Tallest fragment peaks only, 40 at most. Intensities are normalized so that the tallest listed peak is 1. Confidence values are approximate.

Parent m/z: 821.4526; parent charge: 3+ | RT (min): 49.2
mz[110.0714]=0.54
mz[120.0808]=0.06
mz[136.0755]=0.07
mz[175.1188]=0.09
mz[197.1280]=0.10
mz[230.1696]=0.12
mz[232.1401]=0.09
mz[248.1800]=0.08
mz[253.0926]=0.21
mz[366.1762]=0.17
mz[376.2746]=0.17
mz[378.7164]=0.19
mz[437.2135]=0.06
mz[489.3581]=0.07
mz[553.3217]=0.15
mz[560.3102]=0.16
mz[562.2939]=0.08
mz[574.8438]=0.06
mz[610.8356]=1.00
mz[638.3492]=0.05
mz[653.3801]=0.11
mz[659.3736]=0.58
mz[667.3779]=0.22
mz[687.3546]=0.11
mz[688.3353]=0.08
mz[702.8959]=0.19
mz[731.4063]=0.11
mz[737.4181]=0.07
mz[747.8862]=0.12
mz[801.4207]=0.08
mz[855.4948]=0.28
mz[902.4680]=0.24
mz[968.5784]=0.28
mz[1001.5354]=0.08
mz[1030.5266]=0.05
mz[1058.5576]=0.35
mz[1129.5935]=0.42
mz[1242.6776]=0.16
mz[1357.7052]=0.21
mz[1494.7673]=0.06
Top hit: (tmt)-GAAMVPVLHDIAGVTIQAQEGR
How sure: 99%
Runners-up: none found
Error: +1.8 ppm; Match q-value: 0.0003; Species: Oceanidesulfovibrio marinus; Neutral mass: 2461.336 Da
Ion assignments: y1 = 175.1188 | y2 = 232.1401 | y6 = 688.3353 | y7 = 801.4207 | y8 = 902.4680 | y9 = 1001.5354 | y10 = 1058.5576 | y11 = 1129.5935 | y12 = 1242.6776 | y13 = 1357.7052 | y14 = 1494.7673 | y14^2 = 747.8862 | b4 = 560.3102 | b5 = 659.3736 | b7 = 855.4948 | b8 = 968.5784 | b9^2 = 553.3217 | b10^2 = 610.8356 | b11^2 = 667.3779 | b12^2 = 702.8959 | b13^2 = 731.4063 | VP internal = 197.1280 | HD internal = 253.0926 | LHD internal = 366.1762 | HDIA internal = 437.2135 | PVLHD internal = 562.2939 | imm(H) = 110.0714 | intact tag = 230.1696

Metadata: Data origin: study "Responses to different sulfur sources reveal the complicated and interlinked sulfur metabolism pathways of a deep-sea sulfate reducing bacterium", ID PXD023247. The sample was taken from Oceanidesulfovibrio marinus. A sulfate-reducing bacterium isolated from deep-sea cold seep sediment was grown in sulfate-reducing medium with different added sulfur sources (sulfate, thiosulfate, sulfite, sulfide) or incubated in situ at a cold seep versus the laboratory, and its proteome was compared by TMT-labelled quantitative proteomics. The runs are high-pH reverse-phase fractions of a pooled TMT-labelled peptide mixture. Sample details: run type: fraction series; strain: CS1; material: cells. The digestion used trypsin. These are HCD spectra acquired on Q Exactive Plus.